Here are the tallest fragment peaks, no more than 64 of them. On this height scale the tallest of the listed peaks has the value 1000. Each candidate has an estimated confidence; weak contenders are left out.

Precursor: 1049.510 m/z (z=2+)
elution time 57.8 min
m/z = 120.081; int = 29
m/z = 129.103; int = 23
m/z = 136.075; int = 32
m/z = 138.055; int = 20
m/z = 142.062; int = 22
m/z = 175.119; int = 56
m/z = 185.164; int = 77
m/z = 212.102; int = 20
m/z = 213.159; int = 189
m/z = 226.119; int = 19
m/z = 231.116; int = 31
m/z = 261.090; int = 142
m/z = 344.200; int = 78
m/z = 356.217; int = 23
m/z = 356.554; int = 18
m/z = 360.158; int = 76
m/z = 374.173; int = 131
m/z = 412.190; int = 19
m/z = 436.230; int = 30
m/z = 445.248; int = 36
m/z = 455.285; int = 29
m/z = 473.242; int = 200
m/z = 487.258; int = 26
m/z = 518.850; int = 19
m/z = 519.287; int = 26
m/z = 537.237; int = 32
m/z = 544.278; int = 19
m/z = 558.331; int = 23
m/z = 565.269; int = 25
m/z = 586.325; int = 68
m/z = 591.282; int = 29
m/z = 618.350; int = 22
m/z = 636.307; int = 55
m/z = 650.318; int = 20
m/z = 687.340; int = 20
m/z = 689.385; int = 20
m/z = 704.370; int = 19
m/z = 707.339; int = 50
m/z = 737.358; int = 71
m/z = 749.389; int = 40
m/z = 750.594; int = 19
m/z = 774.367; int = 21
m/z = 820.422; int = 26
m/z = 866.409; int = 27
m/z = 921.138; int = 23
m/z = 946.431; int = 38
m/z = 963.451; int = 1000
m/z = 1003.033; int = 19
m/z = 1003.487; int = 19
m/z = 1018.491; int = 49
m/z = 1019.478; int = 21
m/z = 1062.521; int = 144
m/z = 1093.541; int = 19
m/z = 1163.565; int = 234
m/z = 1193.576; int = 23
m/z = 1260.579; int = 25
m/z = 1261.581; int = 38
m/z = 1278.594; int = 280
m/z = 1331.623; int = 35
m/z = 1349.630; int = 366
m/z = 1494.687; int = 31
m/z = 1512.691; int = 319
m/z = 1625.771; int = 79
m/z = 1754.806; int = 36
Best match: IVMELYADTVPETAENFR
Posterior probability: 0.99
Lower-ranked matches: n/a
PTMs: none
Share of listed intensity explained: 86%
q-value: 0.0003
Observed mass: 2097.005 Da
Marked peaks: immonium F 120.081 | immonium Y 136.075 | y1 175.119 | a2 185.164 | b2 213.159 | internal VM 231.116 | internal ME 261.090 | b3 344.200 | internal VME 360.158 | internal MEL 374.173 | y3 436.230 | a4 445.248 | b4 473.242 | internal MELY 537.237 | a5 558.331 | y4 565.269 | b5 586.325 | y5 636.307 | y6 737.358 | b6 749.389 | b7 820.422 | y8-NH3 946.431 | y8 963.451 | b9-H2O 1018.491 | y9 1062.521 | y10 1163.565 | y11-H2O 1260.579 | y11-H2O iso1 1261.581 | y11 1278.594 | y12-H2O 1331.623 | y12 1349.630 | y13-H2O 1494.687 | y13 1512.691 | y14 1625.771 | y15 1754.806

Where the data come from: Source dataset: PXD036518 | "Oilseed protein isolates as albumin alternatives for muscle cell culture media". The peptides come from proteins digested with trypsin. Fragmentation was carried out by HCD, with Orbitrap Exploris 480 as the instrument.